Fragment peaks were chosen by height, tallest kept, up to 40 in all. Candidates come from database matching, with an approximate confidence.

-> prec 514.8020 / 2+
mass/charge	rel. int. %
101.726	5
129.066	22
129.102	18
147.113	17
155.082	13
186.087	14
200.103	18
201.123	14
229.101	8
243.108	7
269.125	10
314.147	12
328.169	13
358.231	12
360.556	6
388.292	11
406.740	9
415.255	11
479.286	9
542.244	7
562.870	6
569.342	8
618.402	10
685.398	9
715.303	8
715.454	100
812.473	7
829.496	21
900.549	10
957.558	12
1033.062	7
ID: AGANPMVLKK, 99%
Modified residues: none
Mass error: +4.5 ppm
Share of listed intensity explained: 78%
Backbone bonds with an ion: 8 of 9
Precursor neutral mass: 1027.589 Da
Termini: one end was not made by the enzyme
Stretches of unproven order: L8-K9
Fragment annotation: 129.07 = b2; 129.10 = y1-H2O; 147.11 = y1; 186.09 = int. AN; 200.10 = b3; 229.10 = int. PM; 243.11 = int. GAN; 314.15 = b4; 328.17 = int. PMV; 358.23 = y6^2; 388.29 = y3; 406.74 = y7-NH3^2; 415.26 = y7^2; 479.29 = y9^2; 542.24 = b6; 618.40 = y5; 715.45 = y6; 812.47 = y7-NH3; 829.50 = y7; 957.56 = y9

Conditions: In terms of species, the sample is from Eubacterium maltosivorans. Proteolysis was carried out with trypsin. Fragmentation: HCD; instrument: Orbitrap Exploris 480.